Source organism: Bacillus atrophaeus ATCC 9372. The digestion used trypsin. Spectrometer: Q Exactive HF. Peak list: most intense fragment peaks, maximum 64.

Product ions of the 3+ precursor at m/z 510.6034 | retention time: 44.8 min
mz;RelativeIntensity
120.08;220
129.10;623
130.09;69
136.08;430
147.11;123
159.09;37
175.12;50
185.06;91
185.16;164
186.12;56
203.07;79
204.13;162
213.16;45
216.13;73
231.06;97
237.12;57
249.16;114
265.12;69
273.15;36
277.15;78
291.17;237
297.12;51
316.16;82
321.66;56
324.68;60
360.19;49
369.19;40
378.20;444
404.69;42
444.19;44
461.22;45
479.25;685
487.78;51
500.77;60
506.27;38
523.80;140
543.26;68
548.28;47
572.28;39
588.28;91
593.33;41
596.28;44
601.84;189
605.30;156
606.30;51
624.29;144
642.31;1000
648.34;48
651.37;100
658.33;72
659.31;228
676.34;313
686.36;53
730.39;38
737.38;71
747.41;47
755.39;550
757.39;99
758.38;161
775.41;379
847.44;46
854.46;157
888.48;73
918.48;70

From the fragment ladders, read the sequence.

The precursor sits at m/z 510.6034 with charge 3+, so the neutral mass is 1528.788 Da.

The y series goes from the C-terminus, and its starting value is water plus a proton (19.018):
y1 147.11: +128.09 = K
y2 204.13: +57.02 = G
y3 291.17: +87.04 = S
y4 378.20: +87.03 = S
y5 479.25: +101.05 = T
y6 642.31: +163.06 = Y
y7 755.39: +113.08 = L/I
y8 854.46: +99.07 = V
From the last y ion to the whole peptide (MH+): 675.34 = residues not identified by this step

b series, N-terminal residue first, counted from a proton (1.007):
b2 216.13: +215.12 = tentatively K + S, order unknown
b ion 548.28: +332.15 = residues not identified by this step
b ion 605.30: +57.02 = G
b ion 676.34: +71.04 = A
b ion 775.41: +99.07 = V
b ion 888.48: +113.07 = L/I

So far the sequence reads [215.12][332.15]GAVLYTSSGK, with masses in place of the unread parts. Mass does not tell L from I, so L stands for either.

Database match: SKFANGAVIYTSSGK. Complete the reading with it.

SK weighs 215.127, for the gap of 215.12.
FAN weighs 332.148, for the gap of 332.15.
The whole peptide comes to 1528.789 Da, against 1528.788 measured.

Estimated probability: 0.99
Peaks accounted for: imm F (120.08); y1-H2O+ (129.10); y1-NH3+ (130.09); imm Y (136.08); y1+ (147.11); int(VI-CO) (185.16); y2-H2O+ (186.12); y2+ (204.13); int(VI) (213.16); b2+ (216.13); int(YT-CO) (237.12); int(IY-CO) (249.16); int(YT) (265.12); y3-H2O+ (273.15); int(IY) (277.15); y3+ (291.17); y6++ (321.66); y4-H2O+ (360.19); y7-H2O++ (369.19); y4+ (378.20); y5+ (479.25); b5+ (548.28); b6-NH3+ (588.28); b6+ (605.30); y6-H2O+ (624.29); y6+ (642.31); b7-H2O+ (658.33); b7-NH3+ (659.31); b7+ (676.34); y7-H2O+ (737.38); a8+ (747.41); y7+ (755.39); b8-NH3+ (758.38); b8+ (775.41); y8+ (854.46); b9+ (888.48)